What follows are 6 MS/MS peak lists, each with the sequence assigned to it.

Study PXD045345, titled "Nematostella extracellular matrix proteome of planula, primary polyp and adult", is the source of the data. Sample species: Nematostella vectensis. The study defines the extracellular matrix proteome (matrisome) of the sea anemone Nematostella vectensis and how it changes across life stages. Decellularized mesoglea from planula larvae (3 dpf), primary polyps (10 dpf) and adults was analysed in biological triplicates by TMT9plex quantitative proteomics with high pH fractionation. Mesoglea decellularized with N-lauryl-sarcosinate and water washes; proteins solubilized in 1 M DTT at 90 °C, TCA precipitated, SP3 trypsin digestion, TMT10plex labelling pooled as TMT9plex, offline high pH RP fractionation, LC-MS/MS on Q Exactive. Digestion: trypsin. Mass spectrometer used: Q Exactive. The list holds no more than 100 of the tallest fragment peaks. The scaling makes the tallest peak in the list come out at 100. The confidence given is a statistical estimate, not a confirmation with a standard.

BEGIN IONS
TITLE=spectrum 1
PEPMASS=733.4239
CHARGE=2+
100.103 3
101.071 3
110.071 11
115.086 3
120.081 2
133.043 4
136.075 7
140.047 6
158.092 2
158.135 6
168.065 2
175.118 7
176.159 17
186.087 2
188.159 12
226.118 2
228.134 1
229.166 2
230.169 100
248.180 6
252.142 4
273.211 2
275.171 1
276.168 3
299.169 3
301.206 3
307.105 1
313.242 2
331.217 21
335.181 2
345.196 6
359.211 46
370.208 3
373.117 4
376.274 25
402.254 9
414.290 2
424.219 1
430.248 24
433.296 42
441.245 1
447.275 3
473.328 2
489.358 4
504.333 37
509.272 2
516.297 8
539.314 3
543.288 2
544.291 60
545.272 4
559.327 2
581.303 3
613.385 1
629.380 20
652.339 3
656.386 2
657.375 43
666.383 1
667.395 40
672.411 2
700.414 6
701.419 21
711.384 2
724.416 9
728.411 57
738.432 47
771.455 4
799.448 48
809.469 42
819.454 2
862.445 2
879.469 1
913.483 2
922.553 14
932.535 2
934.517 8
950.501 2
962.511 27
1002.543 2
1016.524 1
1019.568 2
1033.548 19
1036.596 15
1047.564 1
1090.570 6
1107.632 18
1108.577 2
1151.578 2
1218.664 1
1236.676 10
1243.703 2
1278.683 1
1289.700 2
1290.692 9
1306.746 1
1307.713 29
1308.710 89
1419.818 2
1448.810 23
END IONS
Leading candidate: [TMT6plex]-EANLAAYAGK[TMT6plex]
Confidence in the match: secure, 99%
Interpreted peaks: 136.075 imm Y | 158.092 int. AN-CO | 186.087 int. AN | 228.134 int. NL | 230.169 cleaved tag | 299.169 int. ANL | 331.217 a1 | 359.211 b1 | 370.208 int. ANLA | 376.274 y1 | 402.254 a2 | 430.248 b2 | 433.296 y2 | 504.333 y3 | 516.297 a3 | 544.291 b3 | 629.380 a4 | 657.375 b4 | 667.395 y4 | 700.414 a5 | 711.384 b5-NH3 | 724.416 prec-H2O++ | 728.411 b5 | 738.432 y5 | 771.455 a6 | 799.448 b6 | 809.469 y6 | 922.553 y7 | 934.517 a7 | 962.511 b7 | 1016.524 b8-NH3 | 1019.568 y8-NH3 | 1033.548 b8 | 1036.596 y8 | 1090.570 b9 | 1107.632 y9

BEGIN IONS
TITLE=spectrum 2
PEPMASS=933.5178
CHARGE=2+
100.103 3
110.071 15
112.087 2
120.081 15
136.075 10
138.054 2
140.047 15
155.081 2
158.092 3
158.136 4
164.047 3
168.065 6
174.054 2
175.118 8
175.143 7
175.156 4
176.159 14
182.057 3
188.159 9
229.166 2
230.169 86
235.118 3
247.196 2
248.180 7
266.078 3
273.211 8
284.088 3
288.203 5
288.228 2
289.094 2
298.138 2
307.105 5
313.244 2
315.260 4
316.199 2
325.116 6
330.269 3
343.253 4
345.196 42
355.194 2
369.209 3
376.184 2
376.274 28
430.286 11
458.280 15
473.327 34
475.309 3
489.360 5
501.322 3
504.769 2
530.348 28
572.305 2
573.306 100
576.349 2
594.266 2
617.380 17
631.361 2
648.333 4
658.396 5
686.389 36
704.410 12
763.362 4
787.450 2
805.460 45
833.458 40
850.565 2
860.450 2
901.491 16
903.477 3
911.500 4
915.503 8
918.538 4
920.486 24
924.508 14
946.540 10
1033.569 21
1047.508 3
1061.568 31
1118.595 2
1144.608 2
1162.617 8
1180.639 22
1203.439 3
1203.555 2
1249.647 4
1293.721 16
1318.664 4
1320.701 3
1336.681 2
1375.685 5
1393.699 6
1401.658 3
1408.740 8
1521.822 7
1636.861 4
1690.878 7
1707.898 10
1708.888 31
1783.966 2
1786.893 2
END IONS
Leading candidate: [TMT6plex]-DIDIFIDTSSGPK[TMT6plex]
Confidence in the match: secure, 99%
Interpreted peaks: 120.081 imm F | 155.081 int. GP | 230.169 cleaved tag | 345.196 b1 | 376.184 int. DIF | 376.274 y1 | 430.286 a2 | 458.280 b2 | 473.327 y2 | 530.348 y3 | 573.306 b3 | 617.380 y4 | 658.396 a4 | 686.389 b4 | 704.410 y5 | 787.450 y6-H2O | 805.460 y6 | 833.458 b5 | 920.486 y7 | 924.508 prec-H2O++ | 946.540 b6 | 1033.569 y8 | 1061.568 b7 | 1144.608 b8-H2O | 1162.617 b8 | 1180.639 y9 | 1249.647 b9 | 1293.721 y10 | 1318.664 b10-H2O | 1336.681 b10 | 1375.685 b11-H2O | 1393.699 b11 | 1408.740 y11 | 1521.822 y12

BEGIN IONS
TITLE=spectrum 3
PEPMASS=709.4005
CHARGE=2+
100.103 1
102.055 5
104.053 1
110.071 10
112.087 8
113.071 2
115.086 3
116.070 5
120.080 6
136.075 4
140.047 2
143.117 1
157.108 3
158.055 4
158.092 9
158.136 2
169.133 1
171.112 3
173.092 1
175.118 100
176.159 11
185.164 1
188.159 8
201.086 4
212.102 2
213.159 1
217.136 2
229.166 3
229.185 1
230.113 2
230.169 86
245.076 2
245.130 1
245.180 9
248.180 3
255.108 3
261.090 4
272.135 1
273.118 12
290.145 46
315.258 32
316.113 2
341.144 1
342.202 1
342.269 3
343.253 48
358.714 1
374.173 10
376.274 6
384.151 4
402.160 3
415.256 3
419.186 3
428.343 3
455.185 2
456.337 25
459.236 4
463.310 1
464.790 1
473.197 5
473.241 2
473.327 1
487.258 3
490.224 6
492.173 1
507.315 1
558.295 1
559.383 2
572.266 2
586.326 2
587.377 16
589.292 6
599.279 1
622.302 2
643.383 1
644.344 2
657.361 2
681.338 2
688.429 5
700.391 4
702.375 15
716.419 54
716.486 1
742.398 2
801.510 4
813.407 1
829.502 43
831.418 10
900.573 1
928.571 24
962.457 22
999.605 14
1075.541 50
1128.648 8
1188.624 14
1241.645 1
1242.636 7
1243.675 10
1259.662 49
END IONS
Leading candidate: [TMT6plex]-ILMEIVAEDR
Confidence in the match: secure, 99%
Interpreted peaks: 102.055 imm E | 104.053 imm M | 112.087 imm R-NH3 | 143.117 int. VA-CO | 157.108 y1-H2O | 158.092 y1-NH3 | 171.112 int. VA | 173.092 int. AE-CO | 175.118 y1 | 185.164 int. IV-CO | 201.086 int. AE | 213.159 int. IV | 217.136 int. LM-CO | 230.169 cleaved tag | 245.076 int. ED | 245.130 int. LM | 261.090 int. ME | 272.135 y2-H2O | 273.118 y2-NH3 | 290.145 y2 | 315.258 a1 | 316.113 int. AED | 342.202 int. EIV | 343.253 b1 | 374.173 int. LME | 402.160 y3-NH3 | 419.186 y3 | 428.343 a2 | 456.337 b2 | 473.197 y4-NH3 | 473.241 int. MEIV | 487.258 int. LMEI | 490.224 y4 | 559.383 a3 | 572.266 y5-NH3 | 587.377 b3 | 589.292 y5 | 700.391 prec-H2O++ | 702.375 y6 | 716.419 b4 | 801.510 a5 | 813.407 y7-H2O | 829.502 b5 | 831.418 y7 | 900.573 a6 | 928.571 b6 | 962.457 y8 | 999.605 b7 | 1075.541 y9 | 1128.648 b8 | 1243.675 b9

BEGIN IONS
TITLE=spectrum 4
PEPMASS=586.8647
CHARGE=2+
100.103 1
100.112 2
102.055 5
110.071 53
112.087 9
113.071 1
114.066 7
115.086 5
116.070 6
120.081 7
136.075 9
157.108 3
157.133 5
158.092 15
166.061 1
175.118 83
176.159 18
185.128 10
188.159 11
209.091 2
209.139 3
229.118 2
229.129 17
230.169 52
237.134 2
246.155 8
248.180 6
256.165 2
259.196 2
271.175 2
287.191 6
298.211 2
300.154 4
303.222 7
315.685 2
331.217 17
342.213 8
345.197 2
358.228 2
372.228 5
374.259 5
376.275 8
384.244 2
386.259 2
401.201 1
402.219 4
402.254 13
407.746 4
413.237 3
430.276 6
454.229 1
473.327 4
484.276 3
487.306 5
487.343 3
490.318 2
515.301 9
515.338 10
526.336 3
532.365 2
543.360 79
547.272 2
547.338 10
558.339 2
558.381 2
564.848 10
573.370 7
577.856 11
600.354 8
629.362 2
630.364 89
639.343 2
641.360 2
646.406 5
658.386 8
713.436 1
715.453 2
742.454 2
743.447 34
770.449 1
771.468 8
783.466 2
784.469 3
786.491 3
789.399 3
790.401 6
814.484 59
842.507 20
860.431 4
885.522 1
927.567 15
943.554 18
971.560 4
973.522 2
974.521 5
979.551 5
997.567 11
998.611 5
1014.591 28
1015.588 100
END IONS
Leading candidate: [TMT6plex]-TALDIALAR
Confidence in the match: secure, 99%
Interpreted peaks: 112.087 imm R-NH3 | 157.108 y1-H2O | 157.133 int. AL-CO | 158.092 y1-NH3 | 175.118 y1 | 185.128 int. AL | 229.118 int. LD | 229.129 y2-NH3 | 230.169 cleaved tag | 246.155 y2 | 256.165 int. ALA | 298.211 int. IAL | 300.154 int. ALD | 303.222 a1 | 331.217 b1 | 342.213 y3-NH3 | 374.259 a2 | 384.244 b2-H2O | 402.254 b2 | 413.237 int. ALDI | 430.276 y4 | 487.343 a3 | 515.338 b3 | 526.336 y5-NH3 | 543.360 y5 | 577.856 prec-H2O++ | 630.364 b4 | 641.360 y6-NH3 | 658.386 y6 | 715.453 a5 | 743.447 b5 | 771.468 y7 | 786.491 a6 | 814.484 b6 | 842.507 y8 | 927.567 b7 | 998.611 b8

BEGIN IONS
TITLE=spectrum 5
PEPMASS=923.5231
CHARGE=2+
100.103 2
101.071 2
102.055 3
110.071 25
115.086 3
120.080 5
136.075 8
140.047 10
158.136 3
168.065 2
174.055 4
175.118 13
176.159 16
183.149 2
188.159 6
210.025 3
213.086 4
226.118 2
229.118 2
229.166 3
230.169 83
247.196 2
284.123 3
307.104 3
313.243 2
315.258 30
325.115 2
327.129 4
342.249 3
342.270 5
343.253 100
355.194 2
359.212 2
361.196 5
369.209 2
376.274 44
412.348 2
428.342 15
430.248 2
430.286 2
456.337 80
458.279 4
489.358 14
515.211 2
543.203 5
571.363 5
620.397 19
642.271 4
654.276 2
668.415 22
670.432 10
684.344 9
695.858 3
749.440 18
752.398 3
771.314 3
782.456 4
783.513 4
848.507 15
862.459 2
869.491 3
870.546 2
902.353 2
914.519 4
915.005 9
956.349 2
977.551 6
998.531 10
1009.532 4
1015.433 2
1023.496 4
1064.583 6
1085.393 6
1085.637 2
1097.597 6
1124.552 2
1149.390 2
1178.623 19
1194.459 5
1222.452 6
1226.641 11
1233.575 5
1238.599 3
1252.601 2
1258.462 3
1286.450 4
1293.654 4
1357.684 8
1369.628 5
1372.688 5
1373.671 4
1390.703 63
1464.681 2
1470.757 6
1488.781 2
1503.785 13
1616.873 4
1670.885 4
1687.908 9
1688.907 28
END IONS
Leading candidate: [TMT6plex]-LLPDNSEVEMLK[TMT6plex]
Confidence in the match: secure, 99%
Interpreted peaks: 102.055 imm E | 213.086 int. PD | 229.118 int. EV | 230.169 cleaved tag | 315.258 a1 | 327.129 int. PDN | 343.253 b1 | 376.274 y1 | 428.342 a2 | 456.337 b2 | 489.358 y2 | 543.203 int. PDNSE | 620.397 y3 | 642.271 int. PDNSEV | 668.415 b4 | 695.858 y10++ | 749.440 y4 | 752.398 y11++ | 782.456 b5 | 848.507 y5 | 869.491 b6 | 914.519 prec-H2O++ | 915.005 prec-NH3++ | 977.551 y6 | 998.531 b7 | 1064.583 y7 | 1097.597 b8 | 1178.623 y8 | 1226.641 b9 | 1293.654 y9 | 1357.684 b10 | 1372.688 y10-H2O | 1373.671 y10-NH3 | 1390.703 y10 | 1470.757 b11 | 1503.785 y11

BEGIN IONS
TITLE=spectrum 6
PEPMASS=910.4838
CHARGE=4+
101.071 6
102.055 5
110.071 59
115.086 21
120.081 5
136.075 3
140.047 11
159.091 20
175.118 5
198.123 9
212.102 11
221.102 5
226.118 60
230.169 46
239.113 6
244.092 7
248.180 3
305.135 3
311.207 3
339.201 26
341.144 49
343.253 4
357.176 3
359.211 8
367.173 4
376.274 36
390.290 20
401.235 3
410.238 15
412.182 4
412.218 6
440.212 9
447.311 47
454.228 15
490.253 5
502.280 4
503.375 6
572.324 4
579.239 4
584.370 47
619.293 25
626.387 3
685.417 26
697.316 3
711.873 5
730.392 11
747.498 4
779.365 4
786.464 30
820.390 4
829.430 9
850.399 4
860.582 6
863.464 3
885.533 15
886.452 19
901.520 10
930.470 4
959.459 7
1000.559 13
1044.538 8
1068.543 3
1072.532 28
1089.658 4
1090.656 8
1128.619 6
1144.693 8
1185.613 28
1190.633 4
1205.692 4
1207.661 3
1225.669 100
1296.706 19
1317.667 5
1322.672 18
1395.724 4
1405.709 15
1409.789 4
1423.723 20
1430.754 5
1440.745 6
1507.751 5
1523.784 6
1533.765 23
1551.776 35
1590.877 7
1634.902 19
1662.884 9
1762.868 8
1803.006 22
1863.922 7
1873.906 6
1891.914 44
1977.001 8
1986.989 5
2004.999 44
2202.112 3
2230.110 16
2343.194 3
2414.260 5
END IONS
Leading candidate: [TMT6plex]-EMEPLGWIHTQPNELPQLAPQDVTTHAK[TMT6plex]
Confidence in the match: secure, 99%
Interpreted peaks: 101.071 imm Q | 102.055 imm E | 110.071 imm H | 159.091 imm W | 198.123 int. QP-CO | 212.102 int. PN | 221.102 int. HT-H2O | 226.118 int. QP | 230.169 cleaved tag | 239.113 int. HT | 244.092 int. NE | 339.201 int. LPQ | 341.144 int. PNE | 357.176 int. NEL | 359.211 b1 | 367.173 int. HTQ | 376.274 y1 | 410.238 int. PQLA | 412.182 int. APQD | 440.212 int. PQDV | 447.311 y2 | 454.228 int. PNEL | 490.253 b2 | 584.370 y3 | 619.293 b3 | 685.417 y4 | 786.464 y5 | 829.430 b5 | 885.533 y6 | 886.452 b6 | 1000.559 y7 | 1044.538 a7 | 1072.532 b7 | 1128.619 y8 | 1185.613 b8 | 1207.661 y9-H2O | 1225.669 y9 | 1296.706 y10 | 1322.672 b9 | 1395.724 a10 | 1405.709 b10-H2O | 1409.789 y11 | 1423.723 b10 | 1523.784 a11 | 1533.765 b11-H2O | 1551.776 b11 | 1634.902 y13 | 1762.868 b13 | 1863.922 a14 | 1873.906 b14-H2O | 1891.914 b14 | 1977.001 a15 | 1986.989 b15-H2O | 2004.999 b15 | 2202.112 a17 | 2230.110 b17 | 2343.194 b18